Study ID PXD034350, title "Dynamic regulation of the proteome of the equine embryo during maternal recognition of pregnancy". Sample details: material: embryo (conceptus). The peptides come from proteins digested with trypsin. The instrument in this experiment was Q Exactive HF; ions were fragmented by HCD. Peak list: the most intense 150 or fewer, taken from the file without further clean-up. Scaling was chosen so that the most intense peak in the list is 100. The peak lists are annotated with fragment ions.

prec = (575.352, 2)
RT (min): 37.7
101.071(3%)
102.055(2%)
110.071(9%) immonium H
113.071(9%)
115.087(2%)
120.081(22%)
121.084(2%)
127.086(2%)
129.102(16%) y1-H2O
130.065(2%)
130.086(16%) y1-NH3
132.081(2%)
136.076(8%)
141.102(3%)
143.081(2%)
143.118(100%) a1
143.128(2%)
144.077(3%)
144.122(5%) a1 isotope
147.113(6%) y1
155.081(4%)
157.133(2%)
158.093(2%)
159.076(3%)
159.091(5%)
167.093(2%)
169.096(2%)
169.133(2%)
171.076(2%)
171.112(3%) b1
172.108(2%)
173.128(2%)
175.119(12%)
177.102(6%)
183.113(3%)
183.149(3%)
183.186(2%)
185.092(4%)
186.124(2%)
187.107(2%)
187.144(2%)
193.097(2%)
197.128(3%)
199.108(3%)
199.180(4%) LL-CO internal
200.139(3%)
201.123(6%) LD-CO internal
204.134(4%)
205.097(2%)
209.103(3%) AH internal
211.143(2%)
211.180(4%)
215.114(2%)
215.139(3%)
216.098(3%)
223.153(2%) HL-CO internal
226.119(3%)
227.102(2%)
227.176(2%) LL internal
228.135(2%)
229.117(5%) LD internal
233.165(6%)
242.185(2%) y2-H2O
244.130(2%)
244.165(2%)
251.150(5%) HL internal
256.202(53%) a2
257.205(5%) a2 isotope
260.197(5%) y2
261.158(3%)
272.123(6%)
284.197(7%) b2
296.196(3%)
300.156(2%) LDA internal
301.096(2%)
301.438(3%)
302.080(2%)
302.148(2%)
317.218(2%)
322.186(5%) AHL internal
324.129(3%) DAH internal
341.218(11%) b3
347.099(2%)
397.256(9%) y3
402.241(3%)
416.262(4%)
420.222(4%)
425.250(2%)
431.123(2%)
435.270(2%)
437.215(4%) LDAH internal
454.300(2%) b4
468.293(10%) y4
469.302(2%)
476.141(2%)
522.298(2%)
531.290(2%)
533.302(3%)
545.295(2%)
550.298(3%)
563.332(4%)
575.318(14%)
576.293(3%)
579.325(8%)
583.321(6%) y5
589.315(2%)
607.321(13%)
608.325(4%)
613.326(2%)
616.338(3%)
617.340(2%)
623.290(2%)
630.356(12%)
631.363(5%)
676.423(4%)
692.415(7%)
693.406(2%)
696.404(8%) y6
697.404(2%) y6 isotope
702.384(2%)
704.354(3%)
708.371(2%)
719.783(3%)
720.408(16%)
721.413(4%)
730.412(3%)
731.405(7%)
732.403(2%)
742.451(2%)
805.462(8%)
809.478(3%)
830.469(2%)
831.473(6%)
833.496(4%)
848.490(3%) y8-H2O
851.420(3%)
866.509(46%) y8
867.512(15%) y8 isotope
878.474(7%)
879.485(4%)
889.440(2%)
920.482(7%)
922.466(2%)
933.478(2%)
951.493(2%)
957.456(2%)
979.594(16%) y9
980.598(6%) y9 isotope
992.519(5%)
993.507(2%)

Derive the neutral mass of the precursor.
1148.689 Da = 2 × (m/z − 1.00728).

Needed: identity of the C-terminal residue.
K (lysine).

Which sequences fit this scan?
{"[Carbamidomethyl]-ILGLLDAHLK": "strong, 85%"}

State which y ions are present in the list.
y1, y2, y3, y4, y5, y6, y8 and y9.

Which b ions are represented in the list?
b1, b2, b3 and b4.

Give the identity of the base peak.
m/z 143.118 is due to a1, that is, the first residue (I), charge 1+, minus CO.